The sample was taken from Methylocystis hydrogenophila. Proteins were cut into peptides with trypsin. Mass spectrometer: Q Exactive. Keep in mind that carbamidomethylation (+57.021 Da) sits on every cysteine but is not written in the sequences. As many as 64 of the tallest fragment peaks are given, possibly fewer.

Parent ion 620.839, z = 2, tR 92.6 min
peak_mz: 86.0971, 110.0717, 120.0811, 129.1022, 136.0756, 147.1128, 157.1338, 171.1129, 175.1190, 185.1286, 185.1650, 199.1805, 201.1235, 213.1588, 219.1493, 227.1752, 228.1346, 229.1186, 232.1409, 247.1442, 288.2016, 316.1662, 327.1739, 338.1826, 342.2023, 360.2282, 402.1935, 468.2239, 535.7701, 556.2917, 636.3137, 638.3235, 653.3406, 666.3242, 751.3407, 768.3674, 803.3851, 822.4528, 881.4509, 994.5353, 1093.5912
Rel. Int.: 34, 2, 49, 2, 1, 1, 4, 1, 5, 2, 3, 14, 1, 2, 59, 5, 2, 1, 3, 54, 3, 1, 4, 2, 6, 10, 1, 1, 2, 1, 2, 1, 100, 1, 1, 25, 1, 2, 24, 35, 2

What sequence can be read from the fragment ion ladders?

Precursor record: m/z 620.839 | charge 2+ | neutral mass 1239.663 Da.

y series, reading in from the C-terminus, initial value water plus a proton (19.018):
y1 175.1190: +156.1012 = R
y2 338.1826: +163.0636 = Y
y4 556.2917: +218.1091 = a gap that could be A + F
y5 653.3406: +97.0489 = P
y6 768.3674: +115.0268 = D
y7 881.4509: +113.0835 = L/I
y8 994.5353: +113.0844 = L/I
Interval from the last y ion to the full peptide (MH+): 246.14 = a gap that could be F + V

Beginning at a proton (1.007), read the b ions from the N-terminus:
b2 247.1442: +246.1369 = a gap that could be F + V
b3 360.2282: +113.0840 = L/I

That gives [246.1369 Da]LLDP[218.1091 Da]YR; these steps do not settle the rest. Any L could be I.

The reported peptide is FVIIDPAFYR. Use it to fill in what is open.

- FV: calculated 246.137, observed 246.1369
- AF: calculated 218.106, observed 218.1091
Its calculated mass is 1239.665 Da, and the precursor gives 1239.663.

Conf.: near certain
Explained peaks:
86.0971 → immonium L/I
120.0811 → immonium F
136.0756 → immonium Y
175.1190 → y_1
185.1650 → internal-VI-CO
199.1805 → internal-II-CO
201.1235 → internal-ID-CO
213.1588 → internal-VI
219.1493 → a_2
227.1752 → internal-II
229.1186 → internal-ID
247.1442 → b_2
316.1662 → internal-PAF
327.1739 → y_5^2
338.1826 → y_2
342.2023 → internal-IID
360.2282 → b_3
468.2239 → y_3-NH3
556.2917 → y_4
636.3137 → y_5-NH3
653.3406 → y_5
751.3407 → y_6-NH3
768.3674 → y_6
881.4509 → y_7
994.5353 → y_8